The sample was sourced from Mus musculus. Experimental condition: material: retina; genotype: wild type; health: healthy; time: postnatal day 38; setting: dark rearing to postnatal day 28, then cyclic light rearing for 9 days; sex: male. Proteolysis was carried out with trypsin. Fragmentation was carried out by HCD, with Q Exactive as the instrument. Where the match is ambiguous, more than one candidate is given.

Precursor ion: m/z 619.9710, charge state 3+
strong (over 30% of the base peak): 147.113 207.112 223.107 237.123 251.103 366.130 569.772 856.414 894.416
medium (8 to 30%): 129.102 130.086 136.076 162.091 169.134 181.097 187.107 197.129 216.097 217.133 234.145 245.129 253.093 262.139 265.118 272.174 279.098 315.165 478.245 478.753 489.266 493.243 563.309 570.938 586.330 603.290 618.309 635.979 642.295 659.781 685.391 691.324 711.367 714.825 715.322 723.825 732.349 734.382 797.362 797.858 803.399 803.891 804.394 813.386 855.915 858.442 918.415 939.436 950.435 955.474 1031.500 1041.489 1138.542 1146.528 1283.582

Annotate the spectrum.
* 129.102 = y1-H2O
* 130.086 = y1-NH3
* 147.113 = y1
* 207.112 = a2
* 262.139 = y2
* 315.165 = internal SQV
* 489.266 = y5
* 618.309 = y6
* 642.295 = y12²⁺
* 715.322 = y7-NH3
* 732.349 = y7
* 803.399 = y15-H2O²⁺
* 803.891 = y15-NH3²⁺
* 804.394 = y15-NH3²⁺ M+1
* 855.915 = y16²⁺
* 856.414 = y16²⁺ M+1
* 918.415 = y9
* 1031.500 = y10
* 1146.528 = y11
* 1283.582 = y12

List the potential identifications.
1) FSQVLHDIGENEGGIDK | near certain

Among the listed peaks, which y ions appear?
y1, y2, y5, y6, y7, y9, y10, y11, y12 and y16.